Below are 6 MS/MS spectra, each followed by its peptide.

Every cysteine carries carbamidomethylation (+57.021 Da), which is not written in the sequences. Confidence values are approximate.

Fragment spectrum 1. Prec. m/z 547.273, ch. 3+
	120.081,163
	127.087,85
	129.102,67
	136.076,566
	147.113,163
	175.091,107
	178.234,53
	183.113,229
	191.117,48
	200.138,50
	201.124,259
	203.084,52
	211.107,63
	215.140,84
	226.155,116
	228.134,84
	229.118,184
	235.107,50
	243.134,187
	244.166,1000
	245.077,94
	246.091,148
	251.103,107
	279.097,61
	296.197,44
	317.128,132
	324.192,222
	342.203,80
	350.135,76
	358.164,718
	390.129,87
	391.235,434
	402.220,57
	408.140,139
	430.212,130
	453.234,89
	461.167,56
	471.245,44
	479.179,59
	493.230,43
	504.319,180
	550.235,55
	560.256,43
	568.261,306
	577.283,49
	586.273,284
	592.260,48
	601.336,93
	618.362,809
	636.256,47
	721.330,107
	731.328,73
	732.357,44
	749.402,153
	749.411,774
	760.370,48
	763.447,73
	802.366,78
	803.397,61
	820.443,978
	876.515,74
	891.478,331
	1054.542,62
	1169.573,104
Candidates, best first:
1) EVLEDYAAMNLFPK - 99%
Modified residues: none; Formula: C75H114N16O23S; Calculated monoisotopic mass: 1638.7963 Da; Organism: Trichoplusia ni
Assignments: imm F at 120.08; y1-H2O at 129.10; imm Y at 136.08; y1 at 147.11; AM-CO internal at 175.09; NL-CO internal at 200.14; a2 at 201.12; AM internal at 203.08; b2-H2O at 211.11; LE-CO internal at 215.14; y2-H2O at 226.16; NL internal at 228.13; b2 at 229.12; YA internal at 235.11; LE internal at 243.13; y2 at 244.17; ED internal at 245.08; MN internal at 246.09; DY-CO internal at 251.10; DY internal at 279.10; AMN internal at 317.13; b3-H2O at 324.19; b3 at 342.20; DYA internal at 350.14; LED internal at 358.16; EDY-H2O internal at 390.13; y3 at 391.24; EDY internal at 408.14; AMNL internal at 430.21; b4-H2O at 453.23; b4 at 471.25; EDYA internal at 479.18; y4 at 504.32; b5-H2O at 568.26; b5 at 586.27; y5-NH3 at 601.34; y5 at 618.36; b6-H2O at 731.33; y6 at 749.40; b7-H2O at 802.37; y7 at 820.44; y8 at 891.48; y9 at 1054.54; y10 at 1169.57

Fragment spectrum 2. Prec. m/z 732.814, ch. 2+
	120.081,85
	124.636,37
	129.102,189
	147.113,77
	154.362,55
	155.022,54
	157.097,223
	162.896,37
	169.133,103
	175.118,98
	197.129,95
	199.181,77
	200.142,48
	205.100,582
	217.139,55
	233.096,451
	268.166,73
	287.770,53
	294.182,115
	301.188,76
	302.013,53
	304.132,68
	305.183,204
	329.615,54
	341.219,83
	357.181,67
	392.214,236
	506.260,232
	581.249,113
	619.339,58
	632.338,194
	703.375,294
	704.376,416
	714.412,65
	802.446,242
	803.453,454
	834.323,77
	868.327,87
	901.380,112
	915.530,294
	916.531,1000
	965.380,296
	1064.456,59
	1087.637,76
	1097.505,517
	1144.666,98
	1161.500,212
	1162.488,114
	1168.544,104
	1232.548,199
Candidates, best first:
1) TMAPVMM[Oxidation]DYDFK - 85%
2) TMAPVM[Oxidation]MDYDFK - 10%
These differ only in where the modification sits.
Modified residues: oxidation on M7; Formula: C64H97N13O20S3; Calculated monoisotopic mass: 1463.6135 Da
Assignments, assuming the first: imm F at 120.08; y1-H2O at 129.10; y1 at 147.11; a2 at 205.10; b2 at 233.10; APV internal at 268.17; y2 at 294.18; b3 at 304.13; y9++ at 581.25; y6 at 834.32; y7-CH4SO at 901.38; y7 at 965.38; y8 at 1064.46; y9-CH4SO at 1097.51; y9 at 1161.50; y10-CH4SO at 1168.54; y10 at 1232.55

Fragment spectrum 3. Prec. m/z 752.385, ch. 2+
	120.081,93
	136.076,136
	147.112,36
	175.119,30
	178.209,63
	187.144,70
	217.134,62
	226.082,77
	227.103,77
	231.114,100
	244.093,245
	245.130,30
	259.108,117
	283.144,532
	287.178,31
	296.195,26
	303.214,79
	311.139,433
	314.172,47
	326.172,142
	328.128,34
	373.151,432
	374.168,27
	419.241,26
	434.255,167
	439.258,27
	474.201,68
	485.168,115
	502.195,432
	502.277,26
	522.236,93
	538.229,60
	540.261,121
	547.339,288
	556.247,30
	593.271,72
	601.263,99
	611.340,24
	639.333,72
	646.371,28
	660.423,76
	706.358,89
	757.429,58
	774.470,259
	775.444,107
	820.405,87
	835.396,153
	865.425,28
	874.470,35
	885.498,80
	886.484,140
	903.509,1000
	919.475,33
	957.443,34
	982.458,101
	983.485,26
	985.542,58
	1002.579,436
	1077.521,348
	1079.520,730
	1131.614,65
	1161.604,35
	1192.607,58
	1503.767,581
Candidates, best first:
1) [Gln->pyro-Glu]-QFNEVENIIMRK - 99%
Modified residues: cyclisation to pyroglutamate on the N-terminus; Formula: C66H106N18O20S; Calculated monoisotopic mass: 1502.7551 Da; Organism: Trichoplusia ni
Assignments: imm F at 120.08; y1 at 147.11; NE-H2O internal at 226.08; a2 at 231.11; NE internal at 244.09; IM internal at 245.13; b2 at 259.11; y2 at 303.21; b3 at 373.15; y3 at 434.26; a4 at 474.20; b4-NH3 at 485.17; b4 at 502.20; y4 at 547.34; b5 at 601.26; y5 at 660.42; y6 at 774.47; y7-H2O at 885.50; y7-NH3 at 886.48; y7 at 903.51; y8-NH3 at 985.54; y8 at 1002.58; y9 at 1131.61; precursor at 1503.77

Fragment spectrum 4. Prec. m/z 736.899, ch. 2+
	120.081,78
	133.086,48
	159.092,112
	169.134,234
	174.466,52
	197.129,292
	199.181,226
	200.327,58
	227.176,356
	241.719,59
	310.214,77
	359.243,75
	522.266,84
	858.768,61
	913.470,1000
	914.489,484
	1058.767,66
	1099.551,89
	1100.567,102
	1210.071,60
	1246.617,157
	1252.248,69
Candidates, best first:
1) LLFWPNIDDAIR - 90%
Modified residues: none; Formula: C70H105N17O18; Calculated monoisotopic mass: 1471.7823 Da; Organism: Trichoplusia ni
Assignments: imm F at 120.08; imm W at 159.09; a2 at 199.18; b2 at 227.18; y3 at 359.24; y8 at 913.47; y9 at 1099.55; y10 at 1246.62

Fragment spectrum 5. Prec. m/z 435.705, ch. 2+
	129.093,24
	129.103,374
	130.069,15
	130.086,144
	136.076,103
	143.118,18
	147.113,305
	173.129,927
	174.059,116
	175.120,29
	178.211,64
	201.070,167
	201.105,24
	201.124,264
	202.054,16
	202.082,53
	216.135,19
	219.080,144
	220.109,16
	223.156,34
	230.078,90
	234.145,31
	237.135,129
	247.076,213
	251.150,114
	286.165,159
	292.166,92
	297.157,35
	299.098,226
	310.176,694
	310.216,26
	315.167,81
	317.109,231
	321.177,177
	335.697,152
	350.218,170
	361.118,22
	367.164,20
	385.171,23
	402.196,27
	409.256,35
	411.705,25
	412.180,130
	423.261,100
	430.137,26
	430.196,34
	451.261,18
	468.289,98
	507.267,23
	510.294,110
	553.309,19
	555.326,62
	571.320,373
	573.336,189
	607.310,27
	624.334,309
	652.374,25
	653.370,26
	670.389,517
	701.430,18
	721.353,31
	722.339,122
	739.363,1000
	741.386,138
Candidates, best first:
1) MDNSIYK - 99%
Modified residues: none; Formula: C37H59N9O13S; Calculated monoisotopic mass: 869.3953 Da; Organism: Trichoplusia ni
Assignments: y1-H2O at 129.10; y1-NH3 at 130.09; imm Y at 136.08; y1 at 147.11; a2 at 219.08; b2 at 247.08; y2-H2O at 292.17; NSI-H2O internal at 297.16; DNS-H2O internal at 299.10; y2 at 310.18; NSI internal at 315.17; DNS internal at 317.11; b3 at 361.12; y3 at 423.26; b4-H2O at 430.14; DNSI internal at 430.20; y4 at 510.29; y5-NH3 at 607.31; y5 at 624.33; y6-H2O at 721.35; y6-NH3 at 722.34; y6 at 739.36

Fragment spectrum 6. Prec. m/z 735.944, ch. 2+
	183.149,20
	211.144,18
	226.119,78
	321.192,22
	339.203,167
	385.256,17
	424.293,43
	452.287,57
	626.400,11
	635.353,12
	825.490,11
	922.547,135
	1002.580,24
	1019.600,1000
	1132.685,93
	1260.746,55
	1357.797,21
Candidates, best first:
1) LPQLPPAQLQPLR - 99%
Modified residues: none; Formula: C68H115N19O17; Calculated monoisotopic mass: 1469.8718 Da; Organism: Trichoplusia ni
Assignments: a2 at 183.15; b2 at 211.14; PQ internal at 226.12; b3-H2O at 321.19; b3 at 339.20; y3 at 385.26; a4 at 424.29; b4 at 452.29; y5 at 626.40; PPAQLQ internal at 635.35; y7 at 825.49; y8 at 922.55; y9-NH3 at 1002.58; y9 at 1019.60; y10 at 1132.69; y11 at 1260.75; y12 at 1357.80

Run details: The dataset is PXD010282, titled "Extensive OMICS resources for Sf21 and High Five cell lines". The study covers Spodoptera frugiperda and Trichoplusia ni. For digestion, trypsin was used. Fragment m/z values are singly charged equivalents where a charge could be assigned, and as recorded otherwise.